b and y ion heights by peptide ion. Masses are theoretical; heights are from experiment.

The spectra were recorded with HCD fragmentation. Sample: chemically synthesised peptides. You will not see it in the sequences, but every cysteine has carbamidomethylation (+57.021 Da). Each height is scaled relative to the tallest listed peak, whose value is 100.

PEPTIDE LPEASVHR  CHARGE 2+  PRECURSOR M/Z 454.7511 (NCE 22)
[175.119,3] "y(1)"
[211.144,6] "b(2)"
[312.178,2] "y(2)"
[340.187,4] "b(3)"
[349.683,4] "y(6)^2"
[398.209,100] "y(7)^2"
[411.224,2] "b(4)"
[498.278,6] "y(4)"
[569.315,9] "y(5)"
[698.358,17] "y(6)"
[734.383,2] "b(7)"
[795.411,6] "y(7)"

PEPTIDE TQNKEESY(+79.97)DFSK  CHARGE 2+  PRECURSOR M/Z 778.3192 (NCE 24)
[147.113,13] "y(1)"
[230.114,38] "b(2)"
[234.145,30] "y(2)"
[344.156,15] "b(3)"
[381.213,39] "y(3)"
[472.251,19] "b(4)"
[496.240,13] "y(4)"
[601.294,25] "b(5)"
[606.745,8] "y(9)^2"
[663.766,100] "y(10)^2"
[705.266,10] "b(11)^2"
[730.337,22] "b(6)"
[739.270,9] "y(5)"
[817.369,8] "b(7)"
[826.302,31] "y(6)"
[955.344,24] "y(7)"
[1060.398,7] "b(8)"
[1084.387,49] "y(8)"
[1175.425,41] "b(9)"
[1212.482,21] "y(9)"
[1322.494,22] "b(10)"
[1326.525,33] "y(10)"
[1409.526,13] "b(11)"

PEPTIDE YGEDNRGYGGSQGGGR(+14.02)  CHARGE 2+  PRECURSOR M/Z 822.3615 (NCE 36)
[189.135,9] "y(1)"
[221.092,4] "b(2)"
[360.199,4] "y(4)"
[533.263,2] "y(11)^2"
[575.290,3] "y(6)"
[590.284,100] "y(12)^2"
[632.311,7] "y(7)"
[647.798,13] "y(13)^2"
[689.333,19] "y(8)"
[735.306,4] "b(6)"
[852.396,4] "y(9)"
[909.417,30] "y(10)"
[955.390,2] "b(8)"
[1069.433,3] "b(10)"
[1455.588,3] "b(15)"

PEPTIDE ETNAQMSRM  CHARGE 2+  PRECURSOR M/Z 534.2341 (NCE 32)
[150.058,6] "y(1)"
[231.098,9] "b(2)"
[306.159,11] "y(2)"
[345.140,6] "b(3)"
[393.191,51] "y(3)"
[416.178,5] "b(4)"
[524.232,100] "y(4)"
[652.291,80] "y(5)"
[723.328,54] "y(6)"
[837.371,52] "y(7)"
[938.418,4] "y(8)"

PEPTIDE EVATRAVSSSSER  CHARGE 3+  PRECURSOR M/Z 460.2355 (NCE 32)
[175.119,9] "y(1)"
[229.118,2] "b(2)"
[304.162,2] "y(2)"
[391.194,11] "y(3)"
[478.226,20] "y(4)"
[489.752,6] "y(9)^2"
[540.276,21] "y(10)^2"
[565.258,23] "y(5)"
[575.794,100] "y(11)^2"
[625.328,6] "y(12)^2"
[628.341,1] "b(6)"
[652.290,47] "y(6)"
[751.358,3] "y(7)"
[822.395,4] "y(8)"

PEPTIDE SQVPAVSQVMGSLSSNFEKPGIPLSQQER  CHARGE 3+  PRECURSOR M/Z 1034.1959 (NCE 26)
[175.119,4] "y(1)"
[216.098,100] "b(2)"
[315.166,26] "b(3)"
[483.256,11] "b(5)"
[562.807,1] "y(10)^2"
[582.325,18] "b(6)"
[626.854,4] "y(11)^2"
[647.311,2] "y(5)"
[669.357,2] "b(7)"
[797.415,2] "b(8)"
[821.931,1] "y(14)^2"
[857.448,27] "y(7)"
[896.484,2] "b(9)"
[908.963,5] "y(16)^2"
[965.505,4] "y(17)^2"
[970.532,2] "y(8)"
[1009.021,2] "y(18)^2"
[1027.524,2] "b(10)"
[1037.517,15] "b(20)^2"
[1103.052,22] "y(20)^2"
[1124.606,30] "y(10)"
[1152.586,14] "y(21)^2"
[1216.616,9] "y(22)^2"
[1252.701,5] "y(11)"
[1260.132,38] "y(23)^2"
[1309.666,9] "y(24)^2"
[1345.184,4] "y(25)^2"
[1381.743,1] "y(12)"
[1393.711,75] "y(26)^2"
[1443.245,6] "y(27)^2"

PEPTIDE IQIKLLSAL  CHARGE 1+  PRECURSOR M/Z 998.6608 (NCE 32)
[242.150,100] "b(2)"
[290.171,4] "y(3)"
[355.234,52] "b(3)"
[483.329,19] "b(4)"
[596.413,82] "b(5)"
[644.434,21] "y(6)"
[709.497,48] "b(6)"
[757.518,11] "y(7)"
[796.529,17] "b(7)"
[867.566,26] "b(8)"

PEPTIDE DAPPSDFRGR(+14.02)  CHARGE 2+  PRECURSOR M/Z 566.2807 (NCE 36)
[187.071,3] "b(2)"
[189.135,2] "y(1)"
[246.156,1] "y(2)"
[284.124,2] "b(3)"
[332.680,2] "y(5)^2"
[376.196,2] "y(6)^2"
[424.722,23] "y(7)^2"
[468.209,1] "b(5)"
[473.249,100] "y(8)^2"
[508.767,92] "y(9)^2"
[549.326,11] "y(4)"
[664.353,1] "y(5)"
[751.385,3] "y(6)"
[848.437,17] "y(7)"
[945.490,2] "y(8)"